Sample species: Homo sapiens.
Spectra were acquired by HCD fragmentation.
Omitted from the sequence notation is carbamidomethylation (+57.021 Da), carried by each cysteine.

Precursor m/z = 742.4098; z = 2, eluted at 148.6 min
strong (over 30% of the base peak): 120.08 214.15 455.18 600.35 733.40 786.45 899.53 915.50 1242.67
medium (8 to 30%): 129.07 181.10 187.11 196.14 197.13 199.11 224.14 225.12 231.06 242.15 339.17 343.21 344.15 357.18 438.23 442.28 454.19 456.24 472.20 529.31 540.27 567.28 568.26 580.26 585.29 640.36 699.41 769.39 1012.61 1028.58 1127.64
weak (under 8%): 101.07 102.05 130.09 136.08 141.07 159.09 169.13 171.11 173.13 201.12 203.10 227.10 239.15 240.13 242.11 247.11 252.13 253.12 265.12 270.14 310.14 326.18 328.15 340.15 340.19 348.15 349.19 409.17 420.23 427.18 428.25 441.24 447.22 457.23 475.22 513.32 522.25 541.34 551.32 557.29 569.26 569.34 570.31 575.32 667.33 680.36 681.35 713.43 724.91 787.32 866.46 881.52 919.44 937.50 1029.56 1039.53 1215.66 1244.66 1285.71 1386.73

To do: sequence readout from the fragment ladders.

With m/z 742.4098 and charge 2+, the precursor has a neutral mass of 1482.805 Da.

y series, C-terminal residue first, counted from water plus a proton (19.018):
y2 187.11: +168.09 = a gap that may be A + P (this step gives no order)
y3 343.21: +156.10 = R
y4 442.28: +99.07 = V
y5 529.31: +87.03 = S
y6 600.35: +71.04 = A
y7 699.41: +99.06 = V
y8 786.45: +87.04 = S
y9 899.53: +113.08 = L/I
y10 1012.61: +113.08 = L/I
y11 1127.64: +115.03 = D
y12 1242.67: +115.03 = D
Subtracting the last y ion from MH+: 241.14 = a gap that may be L/I + Q (this step gives no order)

Reading from the N-terminal end, the b series starts at a proton (1.007):
b2 242.15: +241.14 = a gap that may be L/I + Q (this step gives no order)
b3 357.18: +115.03 = D
b4 472.20: +115.02 = D
b5 585.29: +113.09 = L/I

The steps fix [241.14 Da]DDLLSVASVR[168.09 Da], where a mass stands for residues that they leave open. Read L as L or I.

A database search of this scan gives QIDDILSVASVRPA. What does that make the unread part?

241.14 Da is QI, whose residues add up to 241.143.
168.09 Da is PA, whose residues add up to 168.090.
Total: 1482.804 Da calculated, 1482.805 Da from the precursor.

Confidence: 99%
Ions assigned: {"y2": 187.11, "y3": 343.21, "y4": 442.28, "y5": 529.31, "y6": 600.35, "y7": 699.41, "y8": 786.45, "y9": 899.53, "y10": 1012.61, "y11": 1127.64, "y12": 1242.67, "b2": 242.15, "b3": 357.18, "b4": 472.20, "b5": 585.29, "y3-17": 326.18, "y9-18": 881.52, "b2-18": 224.14, "b2-17": 225.12, "b3-18": 339.17, "b3-17": 340.15, "b4-18": 454.19, "b4-17": 455.18, "b5-18": 567.28, "b5-17": 568.26, "b6-18": 680.36, "b6-17": 681.35, "b8-18": 866.46, "b9-18": 937.50, "b12-18^2": 640.36, "a1": 101.07, "a2": 214.15, "a5": 557.29, "precursor-18^2": 733.40, "int(VA)": 171.11, "int(LS-28)": 173.13, "int(LS)": 201.12, "int(DD)": 231.06, "int(IDD)": 344.15, "int(IDDI)": 457.23}